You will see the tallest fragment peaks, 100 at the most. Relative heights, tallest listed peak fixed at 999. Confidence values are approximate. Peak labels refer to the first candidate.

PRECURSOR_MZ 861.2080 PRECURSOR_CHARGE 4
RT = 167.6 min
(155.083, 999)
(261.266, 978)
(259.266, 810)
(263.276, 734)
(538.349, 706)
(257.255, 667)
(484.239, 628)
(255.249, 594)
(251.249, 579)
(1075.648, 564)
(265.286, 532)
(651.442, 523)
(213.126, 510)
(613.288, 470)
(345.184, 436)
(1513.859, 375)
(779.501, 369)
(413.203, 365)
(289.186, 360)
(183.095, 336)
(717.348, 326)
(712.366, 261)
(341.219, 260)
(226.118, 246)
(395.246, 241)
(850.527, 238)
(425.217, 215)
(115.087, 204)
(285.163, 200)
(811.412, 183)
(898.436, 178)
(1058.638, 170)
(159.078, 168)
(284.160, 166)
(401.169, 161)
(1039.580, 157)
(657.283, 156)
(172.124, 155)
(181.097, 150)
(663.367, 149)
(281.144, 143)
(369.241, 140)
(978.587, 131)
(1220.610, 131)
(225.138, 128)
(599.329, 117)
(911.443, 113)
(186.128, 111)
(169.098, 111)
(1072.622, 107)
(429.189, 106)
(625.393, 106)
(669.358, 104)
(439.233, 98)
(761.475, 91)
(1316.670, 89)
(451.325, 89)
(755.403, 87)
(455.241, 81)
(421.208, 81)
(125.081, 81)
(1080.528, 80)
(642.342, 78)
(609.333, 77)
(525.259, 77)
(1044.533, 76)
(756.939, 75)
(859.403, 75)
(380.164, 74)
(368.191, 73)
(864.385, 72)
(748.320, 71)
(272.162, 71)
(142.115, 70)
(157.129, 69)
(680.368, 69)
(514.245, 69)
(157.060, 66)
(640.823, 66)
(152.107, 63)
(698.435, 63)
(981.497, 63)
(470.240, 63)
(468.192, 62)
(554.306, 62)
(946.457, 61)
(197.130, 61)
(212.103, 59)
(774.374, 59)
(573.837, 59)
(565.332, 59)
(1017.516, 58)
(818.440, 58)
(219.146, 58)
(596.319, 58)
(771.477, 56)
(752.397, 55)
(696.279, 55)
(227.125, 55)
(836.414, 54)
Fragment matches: b2 at 213.126, int PGA at 226.118, int SAL at 272.162, b3 at 284.160, int AAPQ at 368.191, int AEAE at 401.169, b4 at 413.203, y1 at 451.325, b5 at 484.239, y2 at 538.349, y8-NH3++ at 565.332, y8++ at 573.837, b6 at 613.288, y3 at 651.442, y4-H2O at 761.475, y4 at 779.501, b8 at 811.412, y5 at 850.527, b9 at 898.436, y6 at 978.587, y7 at 1075.648, y13 at 1513.859
Matches:
1. (+42.01)-AVAEAEVVSALTADSAGTAATPGAAAAPQAQLSK(+304.21) (90%)
Mods: acetylation on the N-terminus and a TMTpro tag on K34
Elemental formula: C141[13C]7H246N38[15N]2O53
Calculated mass: 3440.7959 Da
Precursor error: +2.0 ppm
Cleavages seen: 16 of 33
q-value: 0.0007
Precursor neutral mass: 3440.803 Da
Residues the ladder does not order: A1-V2, A10-T21, P22-A26

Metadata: Origin (species): Cricetulus griseus. The sample: run type: fraction series; strain: CHO-K1 GS; material: cells; extract: tryptic peptides, high pH reversed-phase fraction; fraction: fraction 2. Cleavage enzyme: trypsin. The instrument in this experiment was timsTOF Pro.